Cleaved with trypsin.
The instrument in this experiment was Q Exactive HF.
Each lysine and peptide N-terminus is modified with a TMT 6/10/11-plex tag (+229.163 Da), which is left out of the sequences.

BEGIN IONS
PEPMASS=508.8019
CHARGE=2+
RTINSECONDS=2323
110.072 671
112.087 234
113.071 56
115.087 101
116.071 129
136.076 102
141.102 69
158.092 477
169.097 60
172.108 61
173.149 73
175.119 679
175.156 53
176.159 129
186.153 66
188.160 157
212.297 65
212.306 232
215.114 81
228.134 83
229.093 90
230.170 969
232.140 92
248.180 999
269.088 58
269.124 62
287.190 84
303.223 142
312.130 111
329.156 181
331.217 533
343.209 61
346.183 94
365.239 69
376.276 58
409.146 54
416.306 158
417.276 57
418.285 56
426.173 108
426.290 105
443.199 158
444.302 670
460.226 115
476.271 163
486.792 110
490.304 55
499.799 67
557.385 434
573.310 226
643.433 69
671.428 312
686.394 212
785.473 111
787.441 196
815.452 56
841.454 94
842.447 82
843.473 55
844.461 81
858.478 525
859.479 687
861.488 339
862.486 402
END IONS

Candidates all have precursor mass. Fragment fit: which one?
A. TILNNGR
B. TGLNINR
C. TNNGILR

Choice A (TILNNGR). Looking at matched b and y ions, we get 11 for A, 3 for B and 3 for C.

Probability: 99%
Peaks accounted for:
- R-NH3 immonium, 112.087
- y1-NH3, 158.092
- y1, 175.119
- y2-NH3, 215.114
- intact tag, 230.170
- y2, 232.140
- a1, 303.223
- y3-NH3, 329.156
- b1, 331.217
- y3, 346.183
- a2, 416.306
- b2-H2O, 426.290
- y4-NH3, 443.199
- b2, 444.302
- y4, 460.226
- parent-H2O^2, 499.799
- b3, 557.385
- y5, 573.310
- a4, 643.433
- b4, 671.428
- y6, 686.394
- b5, 785.473